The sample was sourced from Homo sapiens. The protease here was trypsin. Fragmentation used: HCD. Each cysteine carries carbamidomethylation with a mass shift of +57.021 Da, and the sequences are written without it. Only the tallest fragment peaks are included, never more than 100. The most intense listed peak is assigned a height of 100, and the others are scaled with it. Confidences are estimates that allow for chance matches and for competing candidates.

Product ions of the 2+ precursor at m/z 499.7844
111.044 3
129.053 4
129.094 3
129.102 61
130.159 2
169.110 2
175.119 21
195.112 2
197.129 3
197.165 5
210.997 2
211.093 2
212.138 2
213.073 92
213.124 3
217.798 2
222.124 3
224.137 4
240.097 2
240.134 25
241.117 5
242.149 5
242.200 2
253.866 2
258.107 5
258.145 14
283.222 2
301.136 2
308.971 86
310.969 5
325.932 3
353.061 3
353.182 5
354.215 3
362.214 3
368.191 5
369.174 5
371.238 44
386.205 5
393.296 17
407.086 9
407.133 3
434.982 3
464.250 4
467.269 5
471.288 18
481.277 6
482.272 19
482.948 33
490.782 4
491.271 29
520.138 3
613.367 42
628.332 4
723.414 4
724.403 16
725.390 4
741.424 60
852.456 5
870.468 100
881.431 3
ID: KEQLEPVR (confidence 99%)
Monoisotopic mass: 997.5556 Da; Precursor mass error: -1.4 ppm; Share of listed intensity explained: 52%; Cleavages seen: 6 of 7; Source protein: Beta,beta-carotene 15,15'-dioxygenase (BCO1, Q9HAY6); Location: 10-17; Precursor neutral mass: 997.554 Da
Annotation: y7 (870.468) | y6 (741.424) | y3 (371.238) | y5 (613.367) | prec-NH3^2+ (491.271) | b2-H2O (240.134) | y1 (175.119) | y4-H2O (482.272) | y6-NH3 (724.403) | b2 (258.145) | b4-H2O (481.277) | b3-H2O (368.191) | y7-H2O (852.456) | b3-NH3 (369.174) | QL internal (242.149) | EQ internal (258.107) | b2-NH3 (241.117) | b3 (386.205) | prec-H2O^2+ (490.782) | b6 (725.390) | y6-H2O (723.414) | b5 (628.332) | PV internal (197.129) | y6-H2O^2+ (362.214) | y3-NH3 (354.215) | EQ-H2O internal (240.097)